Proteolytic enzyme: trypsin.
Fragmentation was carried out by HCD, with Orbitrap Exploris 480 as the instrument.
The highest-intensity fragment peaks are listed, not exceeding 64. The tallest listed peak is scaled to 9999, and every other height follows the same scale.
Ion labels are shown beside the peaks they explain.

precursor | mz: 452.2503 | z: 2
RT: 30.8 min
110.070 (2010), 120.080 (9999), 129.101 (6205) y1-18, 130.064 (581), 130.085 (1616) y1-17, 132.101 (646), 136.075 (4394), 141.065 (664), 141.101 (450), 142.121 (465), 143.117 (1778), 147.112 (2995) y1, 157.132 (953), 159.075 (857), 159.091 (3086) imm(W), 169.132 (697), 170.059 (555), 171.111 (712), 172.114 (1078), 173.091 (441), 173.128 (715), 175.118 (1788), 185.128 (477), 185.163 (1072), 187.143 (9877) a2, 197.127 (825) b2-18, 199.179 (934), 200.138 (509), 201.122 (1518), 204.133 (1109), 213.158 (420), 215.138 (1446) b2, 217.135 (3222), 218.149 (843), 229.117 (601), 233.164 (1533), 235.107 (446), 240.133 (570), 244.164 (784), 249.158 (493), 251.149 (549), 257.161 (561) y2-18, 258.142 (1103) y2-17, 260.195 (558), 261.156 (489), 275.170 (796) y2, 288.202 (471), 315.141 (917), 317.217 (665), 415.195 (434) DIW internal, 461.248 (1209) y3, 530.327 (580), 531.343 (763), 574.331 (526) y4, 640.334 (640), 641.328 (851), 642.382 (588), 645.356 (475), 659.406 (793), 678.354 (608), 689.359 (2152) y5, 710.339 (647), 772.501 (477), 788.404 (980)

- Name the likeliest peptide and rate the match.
  TIDIWQK
Estimated confidence: near certain
Not ruled out: none found